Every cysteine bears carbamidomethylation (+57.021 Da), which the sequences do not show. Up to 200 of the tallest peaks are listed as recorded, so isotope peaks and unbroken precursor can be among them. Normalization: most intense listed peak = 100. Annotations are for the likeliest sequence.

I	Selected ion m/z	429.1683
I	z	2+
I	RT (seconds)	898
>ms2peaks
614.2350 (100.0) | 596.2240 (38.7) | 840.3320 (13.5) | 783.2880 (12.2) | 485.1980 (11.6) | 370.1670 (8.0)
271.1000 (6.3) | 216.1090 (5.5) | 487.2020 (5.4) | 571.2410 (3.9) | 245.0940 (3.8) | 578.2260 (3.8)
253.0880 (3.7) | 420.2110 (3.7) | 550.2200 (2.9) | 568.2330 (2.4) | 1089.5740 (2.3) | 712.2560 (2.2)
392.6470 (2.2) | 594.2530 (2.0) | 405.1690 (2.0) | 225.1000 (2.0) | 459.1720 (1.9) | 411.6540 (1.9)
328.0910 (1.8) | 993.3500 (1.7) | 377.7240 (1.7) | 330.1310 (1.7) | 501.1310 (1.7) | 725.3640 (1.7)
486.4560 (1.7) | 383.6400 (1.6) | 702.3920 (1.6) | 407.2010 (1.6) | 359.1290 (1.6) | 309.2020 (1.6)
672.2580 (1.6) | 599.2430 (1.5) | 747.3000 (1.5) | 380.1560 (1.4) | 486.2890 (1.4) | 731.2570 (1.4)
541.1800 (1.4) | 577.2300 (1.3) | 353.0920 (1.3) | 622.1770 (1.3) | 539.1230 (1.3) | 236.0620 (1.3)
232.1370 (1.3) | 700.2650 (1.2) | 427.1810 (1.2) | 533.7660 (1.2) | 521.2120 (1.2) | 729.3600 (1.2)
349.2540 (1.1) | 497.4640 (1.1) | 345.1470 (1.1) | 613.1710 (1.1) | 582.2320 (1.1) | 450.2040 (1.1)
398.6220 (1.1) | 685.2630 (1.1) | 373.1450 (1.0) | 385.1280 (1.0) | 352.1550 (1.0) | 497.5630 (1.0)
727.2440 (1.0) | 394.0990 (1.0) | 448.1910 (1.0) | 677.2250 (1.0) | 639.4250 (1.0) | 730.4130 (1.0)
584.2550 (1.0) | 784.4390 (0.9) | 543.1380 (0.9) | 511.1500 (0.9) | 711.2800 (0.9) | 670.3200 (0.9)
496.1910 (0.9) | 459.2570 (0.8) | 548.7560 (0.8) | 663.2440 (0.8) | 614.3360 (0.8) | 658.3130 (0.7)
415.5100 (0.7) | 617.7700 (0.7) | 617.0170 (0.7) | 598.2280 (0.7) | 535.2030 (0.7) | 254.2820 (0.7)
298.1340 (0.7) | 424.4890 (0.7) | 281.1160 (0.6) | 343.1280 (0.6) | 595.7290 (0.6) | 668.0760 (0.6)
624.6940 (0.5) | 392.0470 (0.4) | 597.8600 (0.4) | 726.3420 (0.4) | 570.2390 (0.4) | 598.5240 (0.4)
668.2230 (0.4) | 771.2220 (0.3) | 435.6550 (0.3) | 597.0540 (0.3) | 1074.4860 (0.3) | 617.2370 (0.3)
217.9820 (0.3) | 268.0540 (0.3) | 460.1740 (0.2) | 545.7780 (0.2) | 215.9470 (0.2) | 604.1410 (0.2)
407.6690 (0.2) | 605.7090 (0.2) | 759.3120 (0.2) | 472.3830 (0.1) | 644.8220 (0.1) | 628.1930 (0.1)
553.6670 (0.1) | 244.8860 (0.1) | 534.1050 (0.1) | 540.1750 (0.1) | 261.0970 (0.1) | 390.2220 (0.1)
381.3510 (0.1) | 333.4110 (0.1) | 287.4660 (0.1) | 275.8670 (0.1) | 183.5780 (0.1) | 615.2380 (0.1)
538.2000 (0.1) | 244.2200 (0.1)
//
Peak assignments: y2 +DH (271.10), y3 +V (370.17), y4 +D (485.20), y5 +E (614.24), b3 +GWE (373.15), y2-H2O (253.09), y3-H2O (352.16), y5-H2O (596.22), a2 (216.11), a3 (345.15), y5 isotope (615.24)
Match: GWEDVDH, probability 95%
Mods: none | Explained intensity: 53% | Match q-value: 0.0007 | Taxon: Periconia digitata

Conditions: The sample derives from Periconia digitata. Sample conditions: strain: Y3 (CNCM I-4278); material: mycelium. Protease: trypsin. The spectra were recorded on timsTOF Pro.